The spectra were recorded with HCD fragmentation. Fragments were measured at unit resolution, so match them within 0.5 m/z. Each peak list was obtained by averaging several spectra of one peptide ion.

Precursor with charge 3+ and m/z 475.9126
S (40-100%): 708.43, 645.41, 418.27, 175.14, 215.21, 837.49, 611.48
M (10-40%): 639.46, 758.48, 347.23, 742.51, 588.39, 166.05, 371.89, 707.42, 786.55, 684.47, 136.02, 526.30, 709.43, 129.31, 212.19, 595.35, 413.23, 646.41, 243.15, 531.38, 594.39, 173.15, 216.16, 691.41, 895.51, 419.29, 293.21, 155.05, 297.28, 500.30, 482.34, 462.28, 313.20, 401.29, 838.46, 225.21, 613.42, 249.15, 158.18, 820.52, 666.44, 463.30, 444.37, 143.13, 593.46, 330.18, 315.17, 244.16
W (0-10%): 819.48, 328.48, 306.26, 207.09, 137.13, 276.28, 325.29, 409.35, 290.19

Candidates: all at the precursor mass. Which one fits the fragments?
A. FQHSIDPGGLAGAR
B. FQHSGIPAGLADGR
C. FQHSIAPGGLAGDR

The answer is C, FQHSIAPGGLAGDR.

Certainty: secure, 99%
Fragment annotation:
175.14,y1
290.19,y2
347.23,y3
418.27,y4
531.38,y5
588.39,y6
645.41,y7
742.51,y8
371.89,y8++
276.28,b2
413.23,b3
500.30,b4
613.42,b5
684.47,b6
895.51,b9
158.18,y1-NH3
330.18,y3-NH3
401.29,y4-NH3
595.35,b5-H2O
666.44,b6-H2O
820.52,b8-H2O
419.29,y4 13C
646.41,y7 13C